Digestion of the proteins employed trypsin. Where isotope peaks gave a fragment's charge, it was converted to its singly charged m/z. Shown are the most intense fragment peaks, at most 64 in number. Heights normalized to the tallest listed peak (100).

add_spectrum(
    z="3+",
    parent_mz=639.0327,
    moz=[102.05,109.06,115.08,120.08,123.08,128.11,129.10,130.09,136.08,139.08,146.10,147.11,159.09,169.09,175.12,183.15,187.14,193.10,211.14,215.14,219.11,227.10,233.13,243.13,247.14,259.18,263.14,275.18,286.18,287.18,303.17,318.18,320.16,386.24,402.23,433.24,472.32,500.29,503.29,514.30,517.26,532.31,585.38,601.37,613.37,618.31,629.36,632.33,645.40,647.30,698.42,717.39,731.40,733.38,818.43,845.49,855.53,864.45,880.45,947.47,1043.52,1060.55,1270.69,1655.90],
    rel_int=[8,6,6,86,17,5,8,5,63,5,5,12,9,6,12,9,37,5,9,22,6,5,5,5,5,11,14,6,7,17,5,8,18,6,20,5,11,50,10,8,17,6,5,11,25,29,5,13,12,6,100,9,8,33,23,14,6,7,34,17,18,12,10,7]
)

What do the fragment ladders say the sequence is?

Precursor m/z = 639.0327, charge = 3+, neutral mass = 1914.076 Da.

y series, C-terminal end first, starting from the mass of water plus a proton (19.018):
y1 147.11: +128.09 = K
y ion 402.23: +255.12 = a gap, left open
y ion 517.26: +115.03 = tentatively D
y ion 618.31: +101.05 = T
y ion 731.40: +113.09 = L/I
y ion 818.43: +87.03 = S
y ion 947.47: +129.04 = E
y ion 1060.55: +113.08 = L/I
y ion 1270.69: +210.14 = a mass that would fit L/I + P
Last y ion to MH+: 644.39 = a gap, left open

Beginning at a proton (1.007), read the b ions from the N-terminus:
b2 215.14: +214.13 = a mass that would fit L/I + T
b3 286.18: +71.04 = A
b4 433.24: +147.06 = F
b5 532.31: +99.07 = V
b6 645.40: +113.09 = L/I
b8 855.53: +210.13 = a mass that would fit L/I + P

These singly charged ions give only part of the sequence: (214.13 Da)AFVL(210.13 Da)LESLT(115.03 Da)(255.12 Da)K. L is written for L/I.

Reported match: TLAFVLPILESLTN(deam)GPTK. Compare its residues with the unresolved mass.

TL weighs 214.132, for the gap of 214.13.
PI weighs 210.137, for the gap of 210.13.
N(deam) weighs 115.027, for the gap of 115.03.
GPT weighs 255.122, for the gap of 255.12.
Calculated mass 1914.071 Da; observed 1914.076 Da.

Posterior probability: 99%
Labelled peaks:
147.11,y1
402.23,y4
517.26,y5
618.31,y6
731.40,y7
818.43,y8
947.47,y9
1060.55,y10
1270.69,y12
215.14,b2
286.18,b3
433.24,b4
532.31,b5
645.40,b6
855.53,b8
129.10,y1-18
130.09,y1-17
1043.52,y10-17
514.30,b5-18
187.14,a2
318.18,internal AFV
102.05,E immonium
120.08,F immonium